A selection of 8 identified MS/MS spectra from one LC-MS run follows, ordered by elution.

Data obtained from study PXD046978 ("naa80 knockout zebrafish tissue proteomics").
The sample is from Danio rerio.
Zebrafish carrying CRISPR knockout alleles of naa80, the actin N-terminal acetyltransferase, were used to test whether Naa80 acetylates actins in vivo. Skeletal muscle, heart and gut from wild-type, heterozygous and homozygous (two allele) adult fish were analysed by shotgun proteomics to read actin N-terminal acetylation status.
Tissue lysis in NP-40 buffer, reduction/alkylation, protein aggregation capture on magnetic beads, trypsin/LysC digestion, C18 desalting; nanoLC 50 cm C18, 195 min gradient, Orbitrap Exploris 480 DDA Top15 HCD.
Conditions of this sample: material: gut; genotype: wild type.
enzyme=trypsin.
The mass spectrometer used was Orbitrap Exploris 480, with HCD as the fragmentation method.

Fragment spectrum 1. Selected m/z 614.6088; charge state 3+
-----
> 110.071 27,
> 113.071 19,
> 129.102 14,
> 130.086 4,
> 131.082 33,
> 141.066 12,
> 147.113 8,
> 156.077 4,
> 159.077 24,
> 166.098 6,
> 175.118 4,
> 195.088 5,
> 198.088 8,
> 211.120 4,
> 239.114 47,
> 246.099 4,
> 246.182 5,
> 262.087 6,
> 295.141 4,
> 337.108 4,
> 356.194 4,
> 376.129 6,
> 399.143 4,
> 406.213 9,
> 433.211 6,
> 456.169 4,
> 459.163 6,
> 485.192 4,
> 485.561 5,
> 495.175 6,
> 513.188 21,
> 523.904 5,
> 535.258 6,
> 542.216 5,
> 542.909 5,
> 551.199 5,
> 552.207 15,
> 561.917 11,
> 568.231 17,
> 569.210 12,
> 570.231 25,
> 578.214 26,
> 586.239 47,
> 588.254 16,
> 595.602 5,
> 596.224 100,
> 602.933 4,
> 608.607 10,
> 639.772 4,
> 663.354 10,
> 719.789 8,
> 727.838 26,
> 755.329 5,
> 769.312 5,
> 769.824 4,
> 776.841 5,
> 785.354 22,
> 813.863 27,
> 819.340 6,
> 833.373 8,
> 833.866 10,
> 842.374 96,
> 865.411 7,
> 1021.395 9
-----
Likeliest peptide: GTGGN(deam)GNRFDSDKEC(cam)VK (prob. 98%)
Chemical formula: C73H116N24O30S | Bond coverage: 11 of 16 | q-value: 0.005 | Protein: Uncharacterized protein LOC322379 precursor (tfpil, E7FAB1) | Residues the ladder does not order: G6-D10, S11-D12
Fragment annotation: 147.113 y1, 246.182 y2, 406.213 y3, 535.258 y4, 663.354 y5, 865.411 y7, 433.211 y7 2+, 727.838 y12 2+, 785.354 y13 2+, 813.863 y14 2+, 542.909 y14 3+, 842.374 y15 2+, 561.917 y15 3+, 595.602 y16 3+, 159.077 b2, 129.102 y1-H2O, 130.086 y1-NH3, 776.841 y13-NH3 2+, 833.373 y15-H2O 2+, 833.866 y15-NH3 2+, 141.066 b2-H2O, 198.088 b3-H2O, 131.082 a2, 608.607 precursor-H2O 3+

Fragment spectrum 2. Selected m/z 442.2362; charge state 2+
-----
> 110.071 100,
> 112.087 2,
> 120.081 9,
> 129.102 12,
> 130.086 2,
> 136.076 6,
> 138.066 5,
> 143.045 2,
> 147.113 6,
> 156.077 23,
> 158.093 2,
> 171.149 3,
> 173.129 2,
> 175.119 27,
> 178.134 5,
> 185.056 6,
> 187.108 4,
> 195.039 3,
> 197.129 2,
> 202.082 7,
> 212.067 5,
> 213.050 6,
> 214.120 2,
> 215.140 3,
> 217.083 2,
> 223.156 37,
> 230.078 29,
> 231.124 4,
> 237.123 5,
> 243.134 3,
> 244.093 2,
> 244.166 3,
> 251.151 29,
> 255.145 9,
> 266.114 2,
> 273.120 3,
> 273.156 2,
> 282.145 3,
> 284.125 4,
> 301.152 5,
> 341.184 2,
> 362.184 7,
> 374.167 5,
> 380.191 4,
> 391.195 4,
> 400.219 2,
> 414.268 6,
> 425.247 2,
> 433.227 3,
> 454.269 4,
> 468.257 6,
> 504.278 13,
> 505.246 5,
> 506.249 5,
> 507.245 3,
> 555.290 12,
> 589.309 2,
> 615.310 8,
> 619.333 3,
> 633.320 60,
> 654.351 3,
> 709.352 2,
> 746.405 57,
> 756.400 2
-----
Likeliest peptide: HLEITDR (prob. 98%)
Chemical formula: C37H62N12O13 | Bond coverage: 5 of 6 | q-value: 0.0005 | Residues the ladder does not order: T5-D6
Fragment annotation: 175.119 y1, 391.195 y3, 504.278 y4, 633.320 y5, 746.405 y6, 251.151 b2, 380.191 b3, 709.352 b6, 158.093 y1-NH3, 273.120 y2-NH3, 374.167 y3-NH3, 615.310 y5-H2O, 362.184 b3-H2O, 223.156 a2, 433.227 precursor-H2O 2+, 197.129 internal IT-H2O, 215.140 internal IT, 217.083 internal TD, 243.134 internal LE, 110.071 imm H, 112.087 imm R-NH3

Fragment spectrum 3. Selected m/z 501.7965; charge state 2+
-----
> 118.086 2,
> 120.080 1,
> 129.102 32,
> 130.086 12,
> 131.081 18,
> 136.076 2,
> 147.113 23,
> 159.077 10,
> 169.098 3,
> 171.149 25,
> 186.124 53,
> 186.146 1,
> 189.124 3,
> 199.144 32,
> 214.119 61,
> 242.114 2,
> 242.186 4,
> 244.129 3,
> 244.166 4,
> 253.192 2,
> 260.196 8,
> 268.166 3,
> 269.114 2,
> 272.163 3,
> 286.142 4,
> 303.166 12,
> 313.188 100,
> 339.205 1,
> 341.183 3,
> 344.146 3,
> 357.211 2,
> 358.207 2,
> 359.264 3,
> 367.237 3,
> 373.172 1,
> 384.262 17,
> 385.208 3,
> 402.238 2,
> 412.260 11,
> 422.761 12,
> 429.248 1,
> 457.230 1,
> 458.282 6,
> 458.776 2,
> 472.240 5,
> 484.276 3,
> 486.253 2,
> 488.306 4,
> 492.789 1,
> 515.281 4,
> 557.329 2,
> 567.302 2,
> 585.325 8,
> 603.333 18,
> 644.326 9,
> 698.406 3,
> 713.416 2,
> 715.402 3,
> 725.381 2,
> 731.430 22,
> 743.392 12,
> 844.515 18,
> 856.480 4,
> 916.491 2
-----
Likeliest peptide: SALKDEVLK (prob. 99%)
Chemical formula: C44H79N11O15 | Bond coverage: 8 of 8 | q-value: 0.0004 | Protein: Small ribosomal subunit protein uS5 (rps2, Q6NWC3) | Residues the ladder does not order: none
Fragment annotation: 147.113 y1, 260.196 y2, 359.264 y3, 488.306 y4, 603.333 y5, 731.430 y6, 844.515 y7, 422.761 y7 2+, 458.282 y8 2+, 159.077 b2, 272.163 b3, 515.281 b5, 644.326 b6, 743.392 b7, 856.480 b8, 129.102 y1-H2O, 130.086 y1-NH3, 242.186 y2-H2O, 585.325 y5-H2O, 713.416 y6-H2O, 357.211 y6-H2O 2+, 725.381 b7-H2O, 131.081 a2, 244.166 a3, 715.402 a7, 492.789 precursor-H2O 2+, 344.146 internal DEV, 373.172 internal KDE, 457.230 internal DEVL, 472.240 internal KDEV, 486.253 internal LKDE

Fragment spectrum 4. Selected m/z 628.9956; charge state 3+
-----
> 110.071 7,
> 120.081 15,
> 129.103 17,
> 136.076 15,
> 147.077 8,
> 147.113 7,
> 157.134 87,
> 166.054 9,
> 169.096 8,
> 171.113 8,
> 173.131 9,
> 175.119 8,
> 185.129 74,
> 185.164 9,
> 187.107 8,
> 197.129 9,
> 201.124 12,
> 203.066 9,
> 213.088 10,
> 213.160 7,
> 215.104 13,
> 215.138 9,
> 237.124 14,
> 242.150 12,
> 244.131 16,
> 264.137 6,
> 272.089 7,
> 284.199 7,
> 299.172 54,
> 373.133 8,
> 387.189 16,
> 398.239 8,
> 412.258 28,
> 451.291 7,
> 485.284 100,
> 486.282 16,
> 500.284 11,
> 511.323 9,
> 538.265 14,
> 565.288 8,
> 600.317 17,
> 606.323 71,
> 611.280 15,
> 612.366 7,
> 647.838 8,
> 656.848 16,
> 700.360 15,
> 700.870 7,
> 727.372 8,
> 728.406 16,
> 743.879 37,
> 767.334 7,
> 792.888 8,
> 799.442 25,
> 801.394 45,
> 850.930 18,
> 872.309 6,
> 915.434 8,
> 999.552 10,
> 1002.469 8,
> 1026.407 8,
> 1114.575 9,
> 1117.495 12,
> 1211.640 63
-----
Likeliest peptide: ALVDSSTPDSLAKDPNVR (prob. 99%)
Chemical formula: C79H133N23O30 | Bond coverage: 12 of 17 | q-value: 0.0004 | Protein: Aspartyl aminopeptidase (dnpep, F1QRP8) | Residues the ladder does not order: A1-L2, P8-D9, S10-L11, P15-V17
Fragment annotation: 175.119 y1, 485.284 y4, 600.317 y5, 728.406 y6, 799.442 y7, 999.552 y9, 500.284 y9 2+, 1211.640 y11, 606.323 y11 2+, 656.848 y12 2+, 700.360 y13 2+, 743.879 y14 2+, 801.394 y15 2+, 850.930 y16 2+, 185.129 b2, 284.199 b3, 647.838 y12-H2O 2+, 157.134 a2, 173.131 internal SL-CO, 185.164 internal LV-CO, 187.107 internal VD-CO, 201.124 internal SL, 203.066 internal DS, 213.088 internal PD, 213.160 internal LV, 215.104 internal VD, 244.131 internal KD, 387.189 internal DSLA

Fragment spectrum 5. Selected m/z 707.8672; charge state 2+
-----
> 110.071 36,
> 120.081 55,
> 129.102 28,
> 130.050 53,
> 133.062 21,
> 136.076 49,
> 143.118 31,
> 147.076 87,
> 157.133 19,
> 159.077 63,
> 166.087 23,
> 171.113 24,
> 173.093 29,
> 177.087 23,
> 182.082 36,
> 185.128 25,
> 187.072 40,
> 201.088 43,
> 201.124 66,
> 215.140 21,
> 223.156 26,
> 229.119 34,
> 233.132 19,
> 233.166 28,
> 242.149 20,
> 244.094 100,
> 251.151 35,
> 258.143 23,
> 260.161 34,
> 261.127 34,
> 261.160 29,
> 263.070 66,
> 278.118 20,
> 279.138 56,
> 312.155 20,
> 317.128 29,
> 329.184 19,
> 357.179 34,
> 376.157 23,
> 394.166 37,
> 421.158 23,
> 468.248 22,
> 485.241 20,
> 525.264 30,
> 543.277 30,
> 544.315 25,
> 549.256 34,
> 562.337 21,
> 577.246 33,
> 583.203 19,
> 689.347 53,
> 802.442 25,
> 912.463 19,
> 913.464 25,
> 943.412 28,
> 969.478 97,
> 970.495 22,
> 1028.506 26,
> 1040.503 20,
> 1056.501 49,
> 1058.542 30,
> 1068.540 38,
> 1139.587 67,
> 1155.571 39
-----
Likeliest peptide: DAGLGAQLGKDEIQ (prob. 99%)
Chemical formula: C59H99N17O23 | Bond coverage: 8 of 13 | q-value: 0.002 | Protein: IQ motif-containing GTPase-activating protein 2 (iqgap2, A2CE93) | Residues the ladder does not order: D1-A2, G5-A6, G9-E12
Fragment annotation: 147.076 y1, 260.161 y2, 689.347 y6, 802.442 y7, 1058.542 y10, 187.072 b2, 244.094 b3, 357.179 b4, 485.241 b6, 1155.571 b12, 130.050 y1-NH3, 242.149 y2-H2O, 913.464 y8-NH3, 159.077 a2, 329.184 a4

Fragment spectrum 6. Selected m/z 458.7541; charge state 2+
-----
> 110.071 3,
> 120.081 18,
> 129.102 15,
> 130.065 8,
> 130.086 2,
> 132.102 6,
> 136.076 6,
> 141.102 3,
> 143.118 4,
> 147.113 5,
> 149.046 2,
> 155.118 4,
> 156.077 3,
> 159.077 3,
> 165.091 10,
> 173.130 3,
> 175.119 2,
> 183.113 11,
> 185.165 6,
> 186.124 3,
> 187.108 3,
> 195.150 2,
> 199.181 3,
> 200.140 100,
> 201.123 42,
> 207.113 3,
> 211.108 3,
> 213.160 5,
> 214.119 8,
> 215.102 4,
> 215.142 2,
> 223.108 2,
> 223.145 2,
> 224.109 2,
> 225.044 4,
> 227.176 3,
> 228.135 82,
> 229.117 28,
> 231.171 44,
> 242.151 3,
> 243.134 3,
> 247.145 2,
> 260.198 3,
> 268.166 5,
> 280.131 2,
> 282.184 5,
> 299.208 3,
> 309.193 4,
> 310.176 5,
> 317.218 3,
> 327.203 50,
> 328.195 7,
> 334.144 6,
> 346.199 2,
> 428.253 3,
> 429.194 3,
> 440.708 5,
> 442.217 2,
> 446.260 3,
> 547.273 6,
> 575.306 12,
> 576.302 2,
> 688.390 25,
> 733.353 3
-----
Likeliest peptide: DLLEEGLK (prob. 99%)
Chemical formula: C40H69N9O15 | Bond coverage: 6 of 7 | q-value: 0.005 | Protein: Arginine--tRNA ligase, cytoplasmic (rars1, Q7ZVF4) | Residues the ladder does not order: D1-L2
Fragment annotation: 147.113 y1, 260.198 y2, 317.218 y3, 446.260 y4, 575.306 y5, 688.390 y6, 229.117 b2, 129.102 y1-H2O, 130.086 y1-NH3, 299.208 y3-H2O, 428.253 y4-H2O, 211.108 b2-H2O, 201.123 a2

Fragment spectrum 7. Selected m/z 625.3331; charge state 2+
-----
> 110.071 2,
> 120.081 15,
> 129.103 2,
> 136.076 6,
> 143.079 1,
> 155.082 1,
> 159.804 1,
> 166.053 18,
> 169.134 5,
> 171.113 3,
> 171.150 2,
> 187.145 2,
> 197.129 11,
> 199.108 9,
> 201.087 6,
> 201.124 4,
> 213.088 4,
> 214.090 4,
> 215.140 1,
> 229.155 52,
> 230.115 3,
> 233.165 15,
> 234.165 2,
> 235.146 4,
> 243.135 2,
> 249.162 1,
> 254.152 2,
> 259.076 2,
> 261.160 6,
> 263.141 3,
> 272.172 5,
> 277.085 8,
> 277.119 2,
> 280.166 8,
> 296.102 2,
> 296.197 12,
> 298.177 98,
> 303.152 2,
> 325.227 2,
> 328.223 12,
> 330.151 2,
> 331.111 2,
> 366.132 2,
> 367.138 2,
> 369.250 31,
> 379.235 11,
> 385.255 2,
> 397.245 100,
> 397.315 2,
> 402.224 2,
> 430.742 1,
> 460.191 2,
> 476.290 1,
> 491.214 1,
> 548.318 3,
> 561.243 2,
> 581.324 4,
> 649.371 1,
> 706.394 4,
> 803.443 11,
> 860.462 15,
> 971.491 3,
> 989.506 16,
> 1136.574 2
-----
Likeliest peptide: LFEGPGTYIPR (prob. 99%)
Chemical formula: C59H88N14O16 | Bond coverage: 9 of 10 | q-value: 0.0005 | Protein: Major vault protein (mvp, Q6P3L0) | Residues the ladder does not order: P10-R11
Fragment annotation: 272.172 y2, 385.255 y3, 548.318 y4, 649.371 y5, 706.394 y6, 803.443 y7, 402.224 y7 2+, 860.462 y8, 430.742 y8 2+, 989.506 y9, 1136.574 y10, 261.160 b2, 971.491 y9-H2O, 233.165 a2, 120.081 imm F, 136.076 imm Y

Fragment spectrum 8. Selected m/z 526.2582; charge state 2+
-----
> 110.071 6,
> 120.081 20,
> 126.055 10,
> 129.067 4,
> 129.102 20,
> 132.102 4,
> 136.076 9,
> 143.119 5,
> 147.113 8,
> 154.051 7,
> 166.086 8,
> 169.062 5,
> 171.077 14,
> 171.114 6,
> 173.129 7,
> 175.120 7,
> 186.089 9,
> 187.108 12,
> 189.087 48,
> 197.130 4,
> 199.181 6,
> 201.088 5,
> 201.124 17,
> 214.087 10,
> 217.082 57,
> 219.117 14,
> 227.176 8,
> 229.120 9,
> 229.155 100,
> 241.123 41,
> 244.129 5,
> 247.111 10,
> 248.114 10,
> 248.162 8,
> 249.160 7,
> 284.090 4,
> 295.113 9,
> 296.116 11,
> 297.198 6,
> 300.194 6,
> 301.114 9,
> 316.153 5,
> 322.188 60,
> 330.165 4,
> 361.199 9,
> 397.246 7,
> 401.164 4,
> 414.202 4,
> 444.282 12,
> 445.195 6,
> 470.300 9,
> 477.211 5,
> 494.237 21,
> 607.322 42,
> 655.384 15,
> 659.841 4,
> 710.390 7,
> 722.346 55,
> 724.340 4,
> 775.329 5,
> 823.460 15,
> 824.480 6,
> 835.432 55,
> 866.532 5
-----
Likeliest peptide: SELDLGDFR (prob. 99%)
Chemical formula: C45H70N12O17 | Bond coverage: 6 of 8 | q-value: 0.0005 | Protein: Histidine--tRNA ligase (hars, E9QI36) | Residues the ladder does not order: S1-E2, G6-D7
Fragment annotation: 175.120 y1, 322.188 y2, 494.237 y4, 607.322 y5, 722.346 y6, 835.432 y7, 217.082 b2, 330.165 b3, 445.195 b4, 477.211 y4-NH3, 189.087 a2, 143.119 internal LG-CO, 171.114 internal LG, 201.124 internal LD-CO, 229.120 internal LD, 401.164 internal DLGD, 120.081 imm F